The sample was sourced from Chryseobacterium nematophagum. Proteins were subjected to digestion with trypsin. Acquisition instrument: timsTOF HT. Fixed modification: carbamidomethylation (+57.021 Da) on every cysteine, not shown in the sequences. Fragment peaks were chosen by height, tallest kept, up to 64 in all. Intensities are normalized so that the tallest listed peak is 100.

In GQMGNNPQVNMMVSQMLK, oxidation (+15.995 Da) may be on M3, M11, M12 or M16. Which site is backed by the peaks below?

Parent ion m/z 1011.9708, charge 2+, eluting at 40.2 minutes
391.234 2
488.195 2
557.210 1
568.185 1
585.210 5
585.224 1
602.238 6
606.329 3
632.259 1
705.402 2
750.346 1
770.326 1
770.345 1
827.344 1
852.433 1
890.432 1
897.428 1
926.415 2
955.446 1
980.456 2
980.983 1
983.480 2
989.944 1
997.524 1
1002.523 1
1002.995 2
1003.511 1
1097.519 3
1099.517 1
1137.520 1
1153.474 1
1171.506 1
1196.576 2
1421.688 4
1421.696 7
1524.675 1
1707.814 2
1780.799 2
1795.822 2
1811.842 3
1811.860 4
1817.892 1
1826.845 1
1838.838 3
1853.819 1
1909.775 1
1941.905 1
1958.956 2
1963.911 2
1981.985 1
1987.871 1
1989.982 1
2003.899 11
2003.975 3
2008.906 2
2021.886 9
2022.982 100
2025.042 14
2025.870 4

The modification lies on M12, hence GQMGNNPQVNMM[Oxidation]VSQMLK. The evidence from y7 at 852.433 and b11 at 1171.506 fits M12 and not M11. Fits M12, not M16: y3 at 391.234, y5 at 606.329 and y6 at 705.402. Checked against b6 at 602.238, y9 at 1097.519 and y12 at 1421.696: M12 fits, no fit for M3.

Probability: 98%
Annotated peaks:
391.234  y3
488.195  b5
585.210  b6-NH3
602.238  b6
606.329  y5
705.402  y6
827.344  b8
852.433  y7
926.415  b9
983.480  y8
1097.519  y9
1153.474  b11-H2O
1171.506  b11
1196.576  y10
1421.696  y12